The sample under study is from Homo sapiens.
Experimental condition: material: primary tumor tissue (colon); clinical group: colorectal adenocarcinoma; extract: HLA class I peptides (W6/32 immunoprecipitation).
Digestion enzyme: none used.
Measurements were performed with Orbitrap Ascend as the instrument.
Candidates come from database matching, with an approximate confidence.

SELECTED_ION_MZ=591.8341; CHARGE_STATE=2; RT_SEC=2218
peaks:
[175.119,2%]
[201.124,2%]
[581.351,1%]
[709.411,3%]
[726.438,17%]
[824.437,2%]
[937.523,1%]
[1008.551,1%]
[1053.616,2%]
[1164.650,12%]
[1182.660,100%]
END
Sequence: EVIDQGPIRR
Estimated confidence: strong, 90%
Modifications: none
Calculated monoisotopic mass: 1181.6517 Da
Explained intensity: 91%
Cleavages seen: 3 of 9
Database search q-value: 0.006
Protein: Coiled-coil domain-containing protein 80 (CCDC80, Q76M96)
Position in protein: 259-268
Taxon: Homo sapiens
Observed mass: 1181.654 Da
Assigned peaks: y1 +R (175.119), y6 (726.438), y9 +VID (1053.616), b9 (1008.551), y5-NH3 (581.351), y6-NH3 (709.411), y7-NH3 (824.437), y8-NH3 (937.523), a2 (201.124), p (1182.660)